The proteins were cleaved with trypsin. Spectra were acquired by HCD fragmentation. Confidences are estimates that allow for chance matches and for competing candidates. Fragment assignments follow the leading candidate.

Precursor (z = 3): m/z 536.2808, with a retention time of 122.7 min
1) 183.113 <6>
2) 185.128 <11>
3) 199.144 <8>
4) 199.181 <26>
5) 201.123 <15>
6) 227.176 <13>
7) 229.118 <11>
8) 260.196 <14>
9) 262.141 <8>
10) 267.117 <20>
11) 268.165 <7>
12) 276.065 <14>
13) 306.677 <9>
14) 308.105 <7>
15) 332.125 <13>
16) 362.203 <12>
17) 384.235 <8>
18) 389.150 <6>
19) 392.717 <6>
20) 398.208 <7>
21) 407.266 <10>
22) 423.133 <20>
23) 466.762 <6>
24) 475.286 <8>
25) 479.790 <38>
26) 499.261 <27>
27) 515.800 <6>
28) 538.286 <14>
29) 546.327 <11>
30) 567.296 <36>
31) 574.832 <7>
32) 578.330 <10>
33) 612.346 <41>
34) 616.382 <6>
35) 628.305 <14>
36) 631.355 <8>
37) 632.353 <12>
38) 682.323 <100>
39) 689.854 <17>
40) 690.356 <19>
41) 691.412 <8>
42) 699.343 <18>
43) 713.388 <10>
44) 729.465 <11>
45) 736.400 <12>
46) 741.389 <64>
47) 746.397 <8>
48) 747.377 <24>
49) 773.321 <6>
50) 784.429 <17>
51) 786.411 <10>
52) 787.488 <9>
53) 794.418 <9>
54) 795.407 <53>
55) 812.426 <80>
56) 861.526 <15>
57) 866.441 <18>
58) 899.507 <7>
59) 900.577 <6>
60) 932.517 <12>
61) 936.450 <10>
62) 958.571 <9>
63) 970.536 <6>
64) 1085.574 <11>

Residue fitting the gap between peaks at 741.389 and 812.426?
Gap of 71.037 observed, consistent with residue mass 71.037 for alanine (A).

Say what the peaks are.
185.128 [internal AL]; 201.123 [internal LD-CO]; 229.118 [internal LD]; 260.196 [y2]; 276.065 [internal DC(+57.02)]; 306.677 [b5^2]; 308.105 [internal C(+57.02)F]; 384.235 [b3]; 389.150 [internal LDC(+57.02)]; 398.208 [y6^2]; 407.266 [y3]; 423.133 [internal DC(+57.02)F]; 499.261 [internal NRLD]; 567.296 [y4]; 612.346 [b5]; 682.323 [y5]; 690.356 [y11^2]; 741.389 [b6]; 747.377 [y12^2]; 784.429 [a7]; 794.418 [b7-H2O]; 795.407 [y6]; 812.426 [b7]; 866.441 [y7]

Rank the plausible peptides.
1. LNRLDEALDC(+57.02)FLK | confident

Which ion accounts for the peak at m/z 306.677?
m/z 306.677 is b5^2: the first 5 residues (LNRLD), charge 2+.

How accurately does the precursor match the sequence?
From the calculated m/z, 536.2801, an error of +1.3 ppm follows.

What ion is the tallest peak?
m/z 682.323 = y5; the last 5 residues (DCFLK), charge 1+.

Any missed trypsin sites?
1, C-terminal to R3.